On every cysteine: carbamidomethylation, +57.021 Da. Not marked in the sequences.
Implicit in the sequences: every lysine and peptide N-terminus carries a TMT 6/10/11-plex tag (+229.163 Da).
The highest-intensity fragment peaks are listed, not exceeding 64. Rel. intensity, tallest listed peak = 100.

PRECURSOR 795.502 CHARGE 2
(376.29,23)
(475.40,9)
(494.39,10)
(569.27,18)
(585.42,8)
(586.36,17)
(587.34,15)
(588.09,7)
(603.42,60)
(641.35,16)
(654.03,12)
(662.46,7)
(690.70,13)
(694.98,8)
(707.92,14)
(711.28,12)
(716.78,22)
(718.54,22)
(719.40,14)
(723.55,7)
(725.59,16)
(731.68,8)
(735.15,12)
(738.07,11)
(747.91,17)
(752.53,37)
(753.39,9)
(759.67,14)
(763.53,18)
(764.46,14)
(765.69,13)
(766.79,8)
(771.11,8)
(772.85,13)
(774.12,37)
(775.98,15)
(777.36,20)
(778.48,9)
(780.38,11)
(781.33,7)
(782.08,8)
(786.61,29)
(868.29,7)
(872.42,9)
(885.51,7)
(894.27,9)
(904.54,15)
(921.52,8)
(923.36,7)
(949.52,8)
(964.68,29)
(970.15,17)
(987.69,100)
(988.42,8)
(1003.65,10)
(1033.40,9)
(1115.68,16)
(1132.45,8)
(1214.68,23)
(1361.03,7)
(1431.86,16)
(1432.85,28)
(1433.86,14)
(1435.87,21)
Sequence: KVWDQVK 0.99
PTMs: only the fixed ones | Chemical formula: C66[13C]12H127N14[15N]3O17 | Calculated monoisotopic mass: 1588.9909 Da | Explained intensity: 32% | Cleavages seen: 6 of 6 | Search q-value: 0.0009 | Taxon: Homo sapiens | Observed mass: 1588.989 Da | Stretches of unproven order: none
Ions assigned: 376.29 -> y1+; 475.40 -> y2+; 585.42 -> y3-H2O+; 586.36 -> y3-NH3+; 603.42 -> y3+; 718.54 -> y4+; 786.61 -> prec-H2O++; 904.54 -> y5+; 987.69 -> b4+; 1003.65 -> y6+; 1115.68 -> b5+; 1214.68 -> b6+

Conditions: The sample material stems from Homo sapiens. The sample: fraction: 2. Proteolysis: trypsin. How were the spectra acquired? On Orbitrap Fusion Lumos, using CID. Fragments were measured at unit resolution, so match them within 0.5 m/z.